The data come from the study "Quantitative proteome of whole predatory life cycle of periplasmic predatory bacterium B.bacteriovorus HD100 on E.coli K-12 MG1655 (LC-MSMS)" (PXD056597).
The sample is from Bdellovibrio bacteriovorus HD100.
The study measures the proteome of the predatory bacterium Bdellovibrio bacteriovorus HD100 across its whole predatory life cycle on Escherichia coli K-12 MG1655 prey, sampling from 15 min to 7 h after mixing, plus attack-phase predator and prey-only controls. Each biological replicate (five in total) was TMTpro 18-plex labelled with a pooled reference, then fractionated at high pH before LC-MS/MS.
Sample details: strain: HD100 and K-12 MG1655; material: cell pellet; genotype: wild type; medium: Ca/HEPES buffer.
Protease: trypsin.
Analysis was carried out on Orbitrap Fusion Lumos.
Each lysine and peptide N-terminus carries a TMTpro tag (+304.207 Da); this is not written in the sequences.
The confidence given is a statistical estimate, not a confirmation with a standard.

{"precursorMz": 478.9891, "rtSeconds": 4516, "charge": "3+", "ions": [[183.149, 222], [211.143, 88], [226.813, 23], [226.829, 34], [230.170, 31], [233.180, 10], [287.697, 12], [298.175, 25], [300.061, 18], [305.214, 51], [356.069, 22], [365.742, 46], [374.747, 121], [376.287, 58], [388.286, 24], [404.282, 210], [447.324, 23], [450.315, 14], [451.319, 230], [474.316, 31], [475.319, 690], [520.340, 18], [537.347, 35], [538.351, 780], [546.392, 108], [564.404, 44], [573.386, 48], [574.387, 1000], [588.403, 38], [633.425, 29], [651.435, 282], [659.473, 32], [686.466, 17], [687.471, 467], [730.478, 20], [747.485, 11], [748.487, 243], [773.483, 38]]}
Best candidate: VAVLPLSK (almost certain)
Mods: only the fixed ones; Formula: C55[13C]14H121N11[15N]4O16; Calculated mass: 1433.9467 Da; Precursor error: -0.8 ppm; Bonds covered: 7 of 7; Neutral mass: 1433.945 Da; Order not shown by the fragments: none
Peak annotations: 183.149 is internal LP-28 | 211.143 is internal LP | 298.175 is internal PLS | 305.214 is tag ion | 365.742 is y4-18^2 | 374.747 is y4^2 | 376.287 is a1 | 404.282 is b1 | 447.324 is a2 | 451.319 is y1 | 475.319 is b2 | 520.340 is y2-18 | 538.351 is y2 | 546.392 is a3 | 574.387 is b3 | 633.425 is y3-18 | 651.435 is y3 | 659.473 is a4 | 687.471 is b4 | 730.478 is y4-18 | 748.487 is y4